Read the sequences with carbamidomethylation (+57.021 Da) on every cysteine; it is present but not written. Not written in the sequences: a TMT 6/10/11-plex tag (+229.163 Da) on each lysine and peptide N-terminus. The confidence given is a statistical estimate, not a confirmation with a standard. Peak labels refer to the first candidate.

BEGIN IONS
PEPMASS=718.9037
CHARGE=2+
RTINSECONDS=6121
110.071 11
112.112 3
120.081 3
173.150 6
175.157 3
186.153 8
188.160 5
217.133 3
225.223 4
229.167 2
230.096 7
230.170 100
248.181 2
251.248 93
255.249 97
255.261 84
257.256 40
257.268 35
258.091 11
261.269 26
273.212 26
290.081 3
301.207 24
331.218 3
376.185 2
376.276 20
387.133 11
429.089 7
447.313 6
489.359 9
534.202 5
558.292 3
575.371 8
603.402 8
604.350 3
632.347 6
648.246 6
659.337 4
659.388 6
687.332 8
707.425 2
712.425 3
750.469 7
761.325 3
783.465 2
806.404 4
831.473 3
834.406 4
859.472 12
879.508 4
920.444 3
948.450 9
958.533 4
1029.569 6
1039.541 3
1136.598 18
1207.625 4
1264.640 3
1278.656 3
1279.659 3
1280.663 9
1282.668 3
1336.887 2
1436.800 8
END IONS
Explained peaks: 230.170: intact tag, 273.212: a1, 301.207: b1, 376.276: y1, 1136.598: y7, 948.450: b6, 489.359: y2, 687.332: b4, 603.402: y3, 1436.800: parent, 750.469: y4, 806.404: a5, 834.406: b5, 659.337: a4, 879.508: y5, 558.292: b3, 120.081: immonium F, 1039.541: y6, 920.444: a6
Putative peptide: APCEFNLK
Est. probability: 0.99
Not ruled out: nothing close
Monoisotopic mass: 1435.7899 Da
Share of listed intensity explained: 32%
Cleavages seen: 7 of 7
Protein match: Alpha-1,4 glucan phosphorylase (A0A3Q2DNK6)
Observed mass: 1435.793 Da

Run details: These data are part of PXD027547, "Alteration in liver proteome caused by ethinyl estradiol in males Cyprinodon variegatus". Source organism: Cyprinodon variegatus. Conditions of this sample: run type: fraction series; material: liver; sex: male; TMT mix: 5 ethinyl estradiol 100 ng/L pools and 5 solvent control (DMSO) pools; time: 7 days exposure. enzyme=trypsin. Data were collected on LTQ Orbitrap Elite.